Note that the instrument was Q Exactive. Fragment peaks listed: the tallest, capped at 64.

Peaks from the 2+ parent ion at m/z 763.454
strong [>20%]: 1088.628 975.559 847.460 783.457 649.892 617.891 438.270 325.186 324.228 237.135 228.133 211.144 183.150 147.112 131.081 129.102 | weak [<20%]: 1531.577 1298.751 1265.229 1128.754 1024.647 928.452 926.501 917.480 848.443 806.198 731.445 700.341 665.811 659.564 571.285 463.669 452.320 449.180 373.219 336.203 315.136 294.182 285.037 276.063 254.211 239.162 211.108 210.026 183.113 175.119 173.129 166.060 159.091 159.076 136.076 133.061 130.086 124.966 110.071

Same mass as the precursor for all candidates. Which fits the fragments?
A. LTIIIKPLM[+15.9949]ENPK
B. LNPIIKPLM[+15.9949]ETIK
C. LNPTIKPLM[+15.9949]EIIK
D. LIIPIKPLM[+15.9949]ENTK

B, which is LNPIIKPLM[+15.9949]ETIK. b and y ion matches: 1 for A, 9 for B, 5 for C and 2 for D.

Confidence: firm
Assignments: 147.112 -> y1; 847.460 -> y7; 975.559 -> y8; 1088.628 -> y9; 1298.751 -> y11; 649.892 -> y11(2+); 228.133 -> b2; 325.186 -> b3; 438.270 -> b4; 129.102 -> y1-H2O; 130.086 -> y1-NH3; 783.457 -> y7-CH4SO; 1024.647 -> y9-CH4SO; 617.891 -> y11-CH4SO(2+); 211.108 -> b2-NH3; 731.445 -> parent-CH4SO(2+); 324.228 -> int(PII); 452.320 -> int(PIIK)